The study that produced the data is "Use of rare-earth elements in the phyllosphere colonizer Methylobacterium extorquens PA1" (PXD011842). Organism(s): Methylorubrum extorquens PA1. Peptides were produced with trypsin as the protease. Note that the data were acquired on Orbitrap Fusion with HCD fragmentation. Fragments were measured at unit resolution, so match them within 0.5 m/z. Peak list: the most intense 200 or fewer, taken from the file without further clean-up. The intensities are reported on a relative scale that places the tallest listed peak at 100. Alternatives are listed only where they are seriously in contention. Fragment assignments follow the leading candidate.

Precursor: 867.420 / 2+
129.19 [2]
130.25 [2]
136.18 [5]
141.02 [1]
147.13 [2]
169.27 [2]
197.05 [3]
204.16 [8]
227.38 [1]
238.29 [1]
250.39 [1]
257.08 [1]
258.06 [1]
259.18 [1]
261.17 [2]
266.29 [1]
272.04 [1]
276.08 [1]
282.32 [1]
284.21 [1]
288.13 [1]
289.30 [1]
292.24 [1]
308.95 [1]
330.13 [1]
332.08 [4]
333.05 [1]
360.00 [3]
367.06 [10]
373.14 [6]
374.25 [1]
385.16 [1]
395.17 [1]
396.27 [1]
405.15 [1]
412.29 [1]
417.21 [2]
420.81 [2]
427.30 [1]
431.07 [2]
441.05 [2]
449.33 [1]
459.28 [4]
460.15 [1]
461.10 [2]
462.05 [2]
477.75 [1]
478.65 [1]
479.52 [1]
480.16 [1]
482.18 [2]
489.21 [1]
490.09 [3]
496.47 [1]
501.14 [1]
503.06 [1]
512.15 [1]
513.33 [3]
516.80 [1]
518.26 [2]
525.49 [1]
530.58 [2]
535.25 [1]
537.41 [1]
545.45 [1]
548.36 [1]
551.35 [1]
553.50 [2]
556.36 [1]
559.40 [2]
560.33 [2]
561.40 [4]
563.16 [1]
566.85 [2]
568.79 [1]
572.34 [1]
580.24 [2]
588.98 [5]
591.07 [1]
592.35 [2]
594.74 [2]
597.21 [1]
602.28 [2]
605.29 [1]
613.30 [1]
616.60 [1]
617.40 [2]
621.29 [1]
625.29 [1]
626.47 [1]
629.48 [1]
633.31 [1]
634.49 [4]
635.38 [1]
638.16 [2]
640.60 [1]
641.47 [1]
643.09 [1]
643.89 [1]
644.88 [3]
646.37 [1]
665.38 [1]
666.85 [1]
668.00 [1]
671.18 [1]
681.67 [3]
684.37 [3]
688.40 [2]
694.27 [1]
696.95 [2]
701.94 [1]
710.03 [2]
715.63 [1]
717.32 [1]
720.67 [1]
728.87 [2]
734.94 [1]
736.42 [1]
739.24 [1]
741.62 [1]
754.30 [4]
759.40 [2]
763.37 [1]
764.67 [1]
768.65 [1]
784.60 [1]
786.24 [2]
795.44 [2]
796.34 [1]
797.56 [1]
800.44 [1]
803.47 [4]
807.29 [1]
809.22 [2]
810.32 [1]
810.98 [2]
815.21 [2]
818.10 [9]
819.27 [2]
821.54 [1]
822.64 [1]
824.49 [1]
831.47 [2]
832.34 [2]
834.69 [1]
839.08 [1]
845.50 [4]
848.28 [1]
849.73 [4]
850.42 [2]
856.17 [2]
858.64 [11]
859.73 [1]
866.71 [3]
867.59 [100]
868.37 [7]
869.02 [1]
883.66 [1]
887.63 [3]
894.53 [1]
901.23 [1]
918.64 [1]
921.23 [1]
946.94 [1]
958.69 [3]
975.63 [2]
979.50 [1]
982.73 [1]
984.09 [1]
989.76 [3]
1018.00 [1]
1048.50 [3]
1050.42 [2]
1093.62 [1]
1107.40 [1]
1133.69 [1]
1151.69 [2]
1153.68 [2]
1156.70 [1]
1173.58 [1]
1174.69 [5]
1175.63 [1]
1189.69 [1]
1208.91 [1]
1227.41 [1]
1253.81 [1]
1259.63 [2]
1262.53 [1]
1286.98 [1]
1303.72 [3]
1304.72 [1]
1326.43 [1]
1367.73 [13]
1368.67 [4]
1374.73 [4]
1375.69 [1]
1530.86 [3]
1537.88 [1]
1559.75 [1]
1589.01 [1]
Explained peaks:
m/z 129.19: y1-H2O
m/z 136.18: imm(Y)
m/z 147.13: y1
m/z 204.16: y2
m/z 259.18: b2-H2O
m/z 367.06: y3
m/z 482.18: y4
m/z 561.40: b4
m/z 641.47: b5-NH3
m/z 665.38: y12²⁺
m/z 684.37: y6
m/z 810.98: y14²⁺
m/z 845.50: b7-NH3
m/z 858.64: precursor-H2O²⁺
m/z 1133.69: b10-H2O
m/z 1151.69: b10
m/z 1173.58: y11
m/z 1367.73: b12
m/z 1368.67: b12 13C
m/z 1530.86: b13
m/z 1559.75: a14
Matches:
- IYQRPFGGMTTDYGK: very high
Modified residues: none | Elemental formula: C78H116N20O23S | Intensity explained: 18% | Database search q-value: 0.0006 | Observed mass: 1732.825 Da